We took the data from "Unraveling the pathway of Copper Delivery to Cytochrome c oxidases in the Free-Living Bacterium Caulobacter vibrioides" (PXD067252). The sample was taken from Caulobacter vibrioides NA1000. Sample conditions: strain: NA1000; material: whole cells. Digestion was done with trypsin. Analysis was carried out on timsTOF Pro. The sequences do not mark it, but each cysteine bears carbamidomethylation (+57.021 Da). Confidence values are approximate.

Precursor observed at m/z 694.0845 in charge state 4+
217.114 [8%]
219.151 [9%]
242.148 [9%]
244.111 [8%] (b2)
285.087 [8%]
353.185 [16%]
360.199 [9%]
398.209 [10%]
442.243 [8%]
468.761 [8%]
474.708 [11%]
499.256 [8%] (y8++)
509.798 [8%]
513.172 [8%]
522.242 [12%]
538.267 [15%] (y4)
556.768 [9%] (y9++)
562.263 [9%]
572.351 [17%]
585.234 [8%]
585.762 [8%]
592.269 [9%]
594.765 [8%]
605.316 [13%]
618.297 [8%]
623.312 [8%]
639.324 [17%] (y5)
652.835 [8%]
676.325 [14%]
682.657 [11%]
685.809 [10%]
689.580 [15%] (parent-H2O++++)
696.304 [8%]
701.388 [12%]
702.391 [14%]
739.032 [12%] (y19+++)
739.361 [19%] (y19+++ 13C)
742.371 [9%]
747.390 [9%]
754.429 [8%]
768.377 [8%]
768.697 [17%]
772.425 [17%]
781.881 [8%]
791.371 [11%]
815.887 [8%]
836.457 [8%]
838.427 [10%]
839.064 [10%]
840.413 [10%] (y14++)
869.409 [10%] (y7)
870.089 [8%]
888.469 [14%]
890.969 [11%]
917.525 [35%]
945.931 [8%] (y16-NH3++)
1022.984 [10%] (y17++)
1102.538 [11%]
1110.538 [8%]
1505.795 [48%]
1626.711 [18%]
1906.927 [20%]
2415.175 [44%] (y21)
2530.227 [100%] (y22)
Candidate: GWDISGLHVEVFSSFDKETTPHER (90%)
Mods: none | Calculated monoisotopic mass: 2772.3144 Da | Error: -2.0 ppm | Share of listed intensity explained: 33% | Backbone bonds with an ion: 10 of 23 | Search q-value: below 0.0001 | Protein: OsmC-related redox protein (CCNA_03093, A0A0H3CDX4) | Protein positions: 72-95 | Residues the ladder does not order: G1-W2, I4-S5, G6-L7, H8-E10, V11-F15, E18-T19, P21-R24